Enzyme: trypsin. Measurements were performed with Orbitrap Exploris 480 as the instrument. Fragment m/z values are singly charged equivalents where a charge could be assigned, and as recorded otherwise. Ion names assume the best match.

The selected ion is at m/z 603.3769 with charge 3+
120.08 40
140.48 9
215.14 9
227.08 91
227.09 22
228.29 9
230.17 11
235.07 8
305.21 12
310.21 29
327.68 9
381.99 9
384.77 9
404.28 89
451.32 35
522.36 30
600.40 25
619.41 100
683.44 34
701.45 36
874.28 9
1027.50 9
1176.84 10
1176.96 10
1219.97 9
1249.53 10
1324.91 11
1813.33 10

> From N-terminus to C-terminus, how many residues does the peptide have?
It has 11 residues.

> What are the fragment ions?
y3 = 619.41 | b1 = 404.28 | F immonium = 120.08 | b4 = 701.45 | y1 = 451.32 | b4-H2O = 683.44 | y2 = 522.36 | y3(2+) = 310.21 | b3 = 600.40 | whole tag = 305.21 | internal TL = 215.14

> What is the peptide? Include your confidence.
[TMTpro]-VPVTLFDLPAK[TMTpro]
Match probability: 0.99

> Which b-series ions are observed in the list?
b1, b3 and b4.

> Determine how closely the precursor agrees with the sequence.
Theoretical m/z = 603.3774, thus error = -0.9 ppm.

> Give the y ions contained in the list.
y1, y2 and y3.

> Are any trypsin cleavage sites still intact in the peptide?
Zero missed sites.